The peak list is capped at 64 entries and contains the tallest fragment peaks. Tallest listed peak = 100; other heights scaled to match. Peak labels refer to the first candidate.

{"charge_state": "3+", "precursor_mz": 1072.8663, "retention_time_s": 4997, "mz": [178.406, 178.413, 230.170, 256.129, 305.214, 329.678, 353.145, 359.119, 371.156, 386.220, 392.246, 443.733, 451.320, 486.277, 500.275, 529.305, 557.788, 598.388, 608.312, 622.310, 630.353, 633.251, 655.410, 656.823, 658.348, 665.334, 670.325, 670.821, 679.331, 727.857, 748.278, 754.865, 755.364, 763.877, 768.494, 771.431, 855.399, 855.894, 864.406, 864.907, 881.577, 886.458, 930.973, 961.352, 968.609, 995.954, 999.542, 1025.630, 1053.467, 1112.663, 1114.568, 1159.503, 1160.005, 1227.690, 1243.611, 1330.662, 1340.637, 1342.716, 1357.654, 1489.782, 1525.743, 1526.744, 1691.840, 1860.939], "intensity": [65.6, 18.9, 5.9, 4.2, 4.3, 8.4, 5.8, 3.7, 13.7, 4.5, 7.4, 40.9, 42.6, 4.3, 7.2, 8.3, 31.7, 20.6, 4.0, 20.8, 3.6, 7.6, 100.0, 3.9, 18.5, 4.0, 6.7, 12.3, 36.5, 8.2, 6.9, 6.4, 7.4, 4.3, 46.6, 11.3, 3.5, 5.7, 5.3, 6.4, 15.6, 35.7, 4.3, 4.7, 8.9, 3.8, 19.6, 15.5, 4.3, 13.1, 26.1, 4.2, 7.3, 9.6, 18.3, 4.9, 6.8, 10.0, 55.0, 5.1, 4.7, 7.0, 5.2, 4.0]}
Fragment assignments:
ion	m/z
y1	451.320
y2	598.388
y3	655.410
y4	768.494
y5	881.577
y6	968.609
y7	1025.630
y8	1112.663
y9	1227.690
y10	1342.716
y11	1489.782
y13	1691.840
b1	392.246
b2	529.305
b3	658.348
b3^2	329.678
b4	771.431
b4^2	386.220
b5	886.458
b5^2	443.733
b6	999.542
b6^2	500.275
b7	1114.568
b7^2	557.788
b8	1243.611
b8^2	622.310
b9	1357.654
b9^2	679.331
b10^2	727.857
b11	1525.743
b13^2	864.406
b9-17	1340.637
b9-18^2	670.325
b9-17^2	670.821
b11-17^2	754.865
b13-18^2	855.399
b13-17^2	855.894
b19-18^2	1159.503
b19-17^2	1160.005
a3	630.353
int PAS	256.129
int DEN	359.119
int PASD	371.156
int PASDFD	633.251
whole tag	305.214
b11-17^2 iso1	755.364
b13^2 iso1	864.907
b11 iso1	1526.744
Likeliest peptide: [TMTpro]-SHELDIDENPASDFDDSGSLLGFK[TMTpro], near certain, 99%
Theoretical neutral mass: 3215.5756 Da | Intensity explained: 84% | Bonds covered: 22 of 23 | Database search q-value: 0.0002 | Protein: Trimethylguanosine synthase (TGS1, Q96RS0) | Location: 427-450 | Species: Homo sapiens

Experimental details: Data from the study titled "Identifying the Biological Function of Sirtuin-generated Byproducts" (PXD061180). Biological source: Homo sapiens. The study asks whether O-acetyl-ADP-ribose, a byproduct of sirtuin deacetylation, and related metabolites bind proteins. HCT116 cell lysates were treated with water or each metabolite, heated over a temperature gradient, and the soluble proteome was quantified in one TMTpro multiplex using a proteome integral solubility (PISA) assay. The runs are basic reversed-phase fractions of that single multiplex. Sample conditions: strain: HCT116; material: cell lysate; extract: soluble fraction after 48-58 °C heat gradient; multiplexed treatments: water control, O-acetyl-ADP-ribose, ADP-ribose, nicotinamide, NAD, AMP (1 mM each). Digest: trypsin. Acquisition: HCD on Orbitrap Fusion Lumos.